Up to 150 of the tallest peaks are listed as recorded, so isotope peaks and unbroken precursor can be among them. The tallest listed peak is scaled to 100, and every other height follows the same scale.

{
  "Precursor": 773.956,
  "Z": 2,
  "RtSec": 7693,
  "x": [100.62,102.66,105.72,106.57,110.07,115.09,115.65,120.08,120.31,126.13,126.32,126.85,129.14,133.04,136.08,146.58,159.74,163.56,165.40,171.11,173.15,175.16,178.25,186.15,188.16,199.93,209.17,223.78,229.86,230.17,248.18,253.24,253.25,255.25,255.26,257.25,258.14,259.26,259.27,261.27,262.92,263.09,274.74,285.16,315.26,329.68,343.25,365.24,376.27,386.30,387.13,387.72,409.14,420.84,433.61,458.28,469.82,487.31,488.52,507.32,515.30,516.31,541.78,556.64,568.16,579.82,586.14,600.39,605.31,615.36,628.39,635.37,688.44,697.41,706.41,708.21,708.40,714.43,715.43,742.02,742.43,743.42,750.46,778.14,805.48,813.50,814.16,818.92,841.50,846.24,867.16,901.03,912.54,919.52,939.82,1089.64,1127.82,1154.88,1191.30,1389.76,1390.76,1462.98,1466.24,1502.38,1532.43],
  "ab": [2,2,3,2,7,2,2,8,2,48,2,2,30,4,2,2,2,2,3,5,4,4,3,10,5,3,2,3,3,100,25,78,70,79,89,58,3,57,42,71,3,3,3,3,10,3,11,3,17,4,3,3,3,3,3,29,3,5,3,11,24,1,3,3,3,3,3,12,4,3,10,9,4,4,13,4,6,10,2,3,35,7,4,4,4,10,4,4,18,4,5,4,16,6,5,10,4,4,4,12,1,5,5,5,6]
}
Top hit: [+229.1629]-LDGLNVAQMK[+229.1629] 99%
Modified residues: a TMT 6/10/11-plex tag on the N-terminus and a TMT 6/10/11-plex tag on K10 | Intensity explained: 35% | Cleavages seen: 9 of 9 | Neutral mass: 1545.897 Da | Order not shown by the fragments: none
Peak assignments: reporter at 126.13, reporter at 129.14, tag ion at 230.17, a_1 at 315.26, b_1 at 343.25, y_1 at 376.27, b_2 at 458.28, a_3 at 487.31, y_2 at 507.32, b_3 at 515.30, b_3 isotope at 516.31, a_4 at 600.39, b_4 at 628.39, y_3 at 635.37, y_4 at 706.41, a_5 at 714.43, a_5 isotope at 715.43, b_5 at 742.43, y_5 at 805.48, a_6 at 813.50, b_6 at 841.50, b_7 at 912.54, y_6 at 919.52, y_8 at 1089.64

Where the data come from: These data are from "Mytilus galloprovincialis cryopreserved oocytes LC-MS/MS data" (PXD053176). Sample origin: Mytilus galloprovincialis. Sample conditions: material: oocytes; multiplexed conditions: seawater control, DMSO 1.5 M, ethylene glycol 1.5 M, each cryoprotectant with flash freezing or monitored slow freezing; fraction: 7. Protein digestion was performed with trypsin. Instrument of acquisition: LTQ Orbitrap Elite.